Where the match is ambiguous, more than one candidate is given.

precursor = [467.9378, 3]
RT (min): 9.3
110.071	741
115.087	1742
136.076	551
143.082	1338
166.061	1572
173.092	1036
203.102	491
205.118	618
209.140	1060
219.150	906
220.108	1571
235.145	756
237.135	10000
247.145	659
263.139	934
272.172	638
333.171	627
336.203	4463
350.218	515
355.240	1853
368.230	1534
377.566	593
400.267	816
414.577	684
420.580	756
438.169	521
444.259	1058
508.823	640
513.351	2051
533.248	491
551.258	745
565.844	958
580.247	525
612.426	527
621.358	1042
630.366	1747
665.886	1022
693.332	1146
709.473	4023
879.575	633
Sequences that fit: {"AAEGGHGIPVIKPR": 0.99}
Monoisotopic mass: 1400.7888 Da
Error: +2.0 ppm
Intensity explained: 45%
Backbone bonds with an ion: 11 of 13
Stretches of unproven order: P13-R14
Assigned peaks:
709.473 → y6
513.351 → y4
355.240 → y6^2
630.366 → y12^2
115.087 → a2
143.082 → b2
693.332 → b8
444.259 → y13^3
621.358 → y12-H2O^2
665.886 → y13^2
565.844 → y11^2
400.267 → y3
420.580 → y12^3
110.071 → imm. H
508.823 → y9^2
272.172 → y2
879.575 → y8
377.566 → y11^3
612.426 → y5
580.247 → b7

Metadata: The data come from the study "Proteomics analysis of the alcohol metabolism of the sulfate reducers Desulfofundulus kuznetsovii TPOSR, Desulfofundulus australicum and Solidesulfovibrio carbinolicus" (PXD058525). Sample details: organism: Desulfofundulus kuznetsovii; strain: TPOSR; material: cells; genotype: wild type; treatment: electron donor: butanol; dose: 5 mM; medium: sulfate basal medium with cobalt and vitamin B12; time: mid-exponential phase; setting: 55 °C. Proteins were cut into peptides with trypsin. The peptide ions were fragmented by HCD; the mass spectrometer was Orbitrap Exploris 480.